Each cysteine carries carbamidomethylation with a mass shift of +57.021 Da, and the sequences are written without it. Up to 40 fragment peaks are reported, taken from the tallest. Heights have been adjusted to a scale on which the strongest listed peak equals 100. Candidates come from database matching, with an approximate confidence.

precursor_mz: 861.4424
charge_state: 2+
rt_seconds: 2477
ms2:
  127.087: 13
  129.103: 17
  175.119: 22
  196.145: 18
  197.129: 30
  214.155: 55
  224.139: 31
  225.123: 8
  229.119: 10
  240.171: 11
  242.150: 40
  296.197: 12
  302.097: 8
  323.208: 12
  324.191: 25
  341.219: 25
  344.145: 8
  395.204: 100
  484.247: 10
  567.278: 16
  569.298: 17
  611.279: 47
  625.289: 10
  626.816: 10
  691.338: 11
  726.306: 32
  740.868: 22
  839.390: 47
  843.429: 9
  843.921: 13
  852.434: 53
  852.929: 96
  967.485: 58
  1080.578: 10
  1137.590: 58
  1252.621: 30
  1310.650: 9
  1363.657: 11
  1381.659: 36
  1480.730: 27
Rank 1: QLVEDGIKLDTDGYR
Confidence: very strong, 99%
Molecular formula: C74H120N20O27; Precursor error: +4.1 ppm; Bond coverage: 11 of 14; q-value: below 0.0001; Precursor neutral mass: 1720.870 Da; Residues the ladder does not order: Q1-L2, T11-D12, G13-Y14
Peak labels: 395.20: y3 | 852.93: precursor-NH3²⁺ | 1137.59: y10 | 967.49: y8 | 214.16: a2 | 852.43: precursor-H2O²⁺ | 611.28: y5 | 839.39: y7 | 242.15: b2 | 1381.66: y12 | 726.31: y6 | 224.14: b2-H2O | 1252.62: y11 | 1480.73: y13 | 341.22: b3 | 324.19: b3-NH3 | 175.12: y1 | 740.87: y13²⁺ | 569.30: y10²⁺ | 567.28: b5-H2O | 323.21: b3-H2O | 691.34: y12²⁺ | 1363.66: y12-H2O | 1080.58: y9 | 484.25: y8²⁺ | 626.82: y11²⁺ | 625.29: b6-NH3 | 229.12: internal-VE | 1310.65: b12-NH3 | 344.15: internal-VED | 302.10: internal-EDG | 225.12: b2-NH3

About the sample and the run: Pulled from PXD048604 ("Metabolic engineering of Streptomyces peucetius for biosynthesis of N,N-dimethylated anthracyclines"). Species sampled: Streptomyces peucetius subsp. caesius. The protease here was trypsin. Instrument used: Q Exactive HF. Fragmentation used: HCD.